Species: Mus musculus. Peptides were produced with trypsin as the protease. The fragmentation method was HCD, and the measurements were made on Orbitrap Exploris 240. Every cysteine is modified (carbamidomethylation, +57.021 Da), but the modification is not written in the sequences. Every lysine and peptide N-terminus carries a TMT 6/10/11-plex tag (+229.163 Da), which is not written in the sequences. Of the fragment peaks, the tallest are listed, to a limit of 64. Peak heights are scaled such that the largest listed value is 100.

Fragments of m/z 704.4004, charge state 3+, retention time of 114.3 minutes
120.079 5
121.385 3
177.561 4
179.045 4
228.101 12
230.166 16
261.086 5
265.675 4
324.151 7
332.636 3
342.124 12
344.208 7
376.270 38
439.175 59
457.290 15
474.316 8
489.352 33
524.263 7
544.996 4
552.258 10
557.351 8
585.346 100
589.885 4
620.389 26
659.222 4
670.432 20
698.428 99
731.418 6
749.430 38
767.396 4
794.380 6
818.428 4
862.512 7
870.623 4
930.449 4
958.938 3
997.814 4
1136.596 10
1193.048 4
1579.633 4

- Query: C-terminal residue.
  The residue is lysine (K).

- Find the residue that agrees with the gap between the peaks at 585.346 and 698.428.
  Measured gap 113.082 versus residue mass 113.084: a match to leucine or isoleucine (L/I).

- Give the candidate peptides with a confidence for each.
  {"NLQIPPEDLIEMLK": "secure, 99%"}

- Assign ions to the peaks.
  cleaved tag 230.166 | internal-EM 261.086 | internal-PPE 324.151 | internal-PED 342.124 | b1 344.208 | y1 376.270 | internal-PPED 439.175 | b2 457.290 | y2 489.352 | internal-PPEDL 552.258 | a3 557.351 | b3 585.346 | y3 620.389 | a4 670.432 | b4 698.428 | y4-H2O 731.418 | y4 749.430 | y5 862.512 | b8 1136.596